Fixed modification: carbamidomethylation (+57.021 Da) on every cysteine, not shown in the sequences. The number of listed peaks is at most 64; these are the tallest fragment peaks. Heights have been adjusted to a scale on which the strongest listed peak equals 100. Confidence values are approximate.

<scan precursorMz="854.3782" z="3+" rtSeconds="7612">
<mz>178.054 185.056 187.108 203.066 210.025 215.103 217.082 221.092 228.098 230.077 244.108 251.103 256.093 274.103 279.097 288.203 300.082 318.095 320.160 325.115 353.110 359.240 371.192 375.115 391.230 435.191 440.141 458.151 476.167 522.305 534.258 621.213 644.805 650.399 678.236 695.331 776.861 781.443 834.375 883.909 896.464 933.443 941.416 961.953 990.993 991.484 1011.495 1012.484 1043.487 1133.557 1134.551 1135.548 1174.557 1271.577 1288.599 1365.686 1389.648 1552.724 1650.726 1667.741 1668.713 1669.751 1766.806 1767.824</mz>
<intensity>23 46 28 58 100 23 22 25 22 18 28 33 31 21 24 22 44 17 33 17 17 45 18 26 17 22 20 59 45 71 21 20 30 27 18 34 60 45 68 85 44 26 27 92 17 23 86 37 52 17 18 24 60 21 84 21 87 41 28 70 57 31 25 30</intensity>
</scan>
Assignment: DSDGTYGVVDYTNYDDMKYAIR (prob. 99%)
Formula: C111H161N27O41S
Monoisotopic mass: 2560.1064 Da
Mass error: +2.5 ppm
Matched intensity: 75%
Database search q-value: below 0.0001
Residues the ladder does not order: D1-S2, I21-R22
Identified fragments:
  961.953 y16^2
  1389.648 y11
  1011.495 y8
  883.909 y14^2
  1288.599 y10
  522.305 y4
  1667.741 y13
  834.375 y13^2
  1174.557 y9
  776.861 y12^2
  458.151 b5-18
  203.066 b2
  1043.487 y17^2
  185.056 b2-18
  476.167 b5
  781.443 y6
  359.240 y3
  896.464 y7
  300.082 b3-18
  1552.724 y12
  695.331 y11^2
  320.160 internal YGV
  251.103 internal DY-28
  256.093 internal DGT-18
  1767.824 y14+i
  644.805 y10^2
  187.108 internal VD-28
  1650.726 y13-17
  650.399 y5
  375.115 b4
  933.443 y15^2
  221.092 internal YG
  1766.806 y14
  279.097 internal DY
  215.103 internal VD
  288.203 y2
  1271.577 y10-17
  274.103 internal DGT
  621.213 b6-18
  371.192 internal GVVD
  678.236 b7-18
  318.095 b3

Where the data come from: Sample organism: Arabidopsis thaliana. The sample: material: seedlings, GFP immunoprecipitate. Digestion protease: trypsin. The instrument was Q Exactive Plus.